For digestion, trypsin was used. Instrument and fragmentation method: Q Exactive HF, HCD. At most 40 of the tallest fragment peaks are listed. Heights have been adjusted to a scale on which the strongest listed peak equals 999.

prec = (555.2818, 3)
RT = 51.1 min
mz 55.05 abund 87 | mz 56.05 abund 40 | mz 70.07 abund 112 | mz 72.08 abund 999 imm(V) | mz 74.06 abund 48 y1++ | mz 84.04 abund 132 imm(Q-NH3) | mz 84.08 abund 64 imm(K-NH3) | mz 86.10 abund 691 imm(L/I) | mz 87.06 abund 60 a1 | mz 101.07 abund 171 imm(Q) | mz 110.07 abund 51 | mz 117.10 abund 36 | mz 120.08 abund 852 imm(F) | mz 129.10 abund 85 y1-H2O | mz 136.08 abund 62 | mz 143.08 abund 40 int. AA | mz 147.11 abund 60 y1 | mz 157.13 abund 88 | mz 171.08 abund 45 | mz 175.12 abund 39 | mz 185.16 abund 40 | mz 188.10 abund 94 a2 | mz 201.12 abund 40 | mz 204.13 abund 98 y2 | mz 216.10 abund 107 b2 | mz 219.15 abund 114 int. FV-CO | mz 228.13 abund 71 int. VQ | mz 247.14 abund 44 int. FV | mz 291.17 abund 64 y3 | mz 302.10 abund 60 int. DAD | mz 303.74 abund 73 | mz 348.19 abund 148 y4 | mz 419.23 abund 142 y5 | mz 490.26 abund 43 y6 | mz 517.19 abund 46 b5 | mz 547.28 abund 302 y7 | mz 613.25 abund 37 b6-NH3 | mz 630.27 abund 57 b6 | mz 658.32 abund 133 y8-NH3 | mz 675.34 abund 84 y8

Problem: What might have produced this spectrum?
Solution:
#1 NTDADLLFVQGAAGSGK, probability 0.99

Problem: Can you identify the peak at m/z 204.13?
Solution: The signal at m/z 204.13 is annotated y2: the last 2 residues (GK), charge 1+.